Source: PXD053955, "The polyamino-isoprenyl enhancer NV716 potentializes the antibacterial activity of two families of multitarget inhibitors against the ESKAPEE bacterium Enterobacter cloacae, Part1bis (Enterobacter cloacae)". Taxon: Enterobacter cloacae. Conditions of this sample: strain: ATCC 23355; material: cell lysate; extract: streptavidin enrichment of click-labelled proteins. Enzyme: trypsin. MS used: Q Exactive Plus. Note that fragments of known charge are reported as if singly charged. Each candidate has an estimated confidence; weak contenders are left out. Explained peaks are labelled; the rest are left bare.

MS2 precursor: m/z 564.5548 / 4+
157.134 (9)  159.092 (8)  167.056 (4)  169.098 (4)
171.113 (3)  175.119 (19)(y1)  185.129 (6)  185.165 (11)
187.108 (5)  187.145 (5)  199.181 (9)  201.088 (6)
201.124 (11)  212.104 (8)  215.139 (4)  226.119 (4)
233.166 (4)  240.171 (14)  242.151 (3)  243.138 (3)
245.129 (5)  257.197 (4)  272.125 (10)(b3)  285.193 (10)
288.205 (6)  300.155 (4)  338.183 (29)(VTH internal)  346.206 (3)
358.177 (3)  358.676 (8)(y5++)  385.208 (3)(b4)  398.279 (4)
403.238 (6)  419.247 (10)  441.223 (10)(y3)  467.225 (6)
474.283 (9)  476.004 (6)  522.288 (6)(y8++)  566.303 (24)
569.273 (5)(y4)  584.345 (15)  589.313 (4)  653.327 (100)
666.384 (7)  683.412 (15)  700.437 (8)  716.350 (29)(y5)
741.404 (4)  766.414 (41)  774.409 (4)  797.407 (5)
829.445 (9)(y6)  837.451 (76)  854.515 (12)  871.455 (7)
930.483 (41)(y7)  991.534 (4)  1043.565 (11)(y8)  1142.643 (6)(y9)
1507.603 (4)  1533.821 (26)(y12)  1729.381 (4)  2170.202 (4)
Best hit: AAELVTHPFFVITLFQHER (50%); alternatively AAELVTHPFFVLTLFQHER (50%)
Mass alone cannot separate the I and L versions.
Measured neutral mass: 2254.190 Da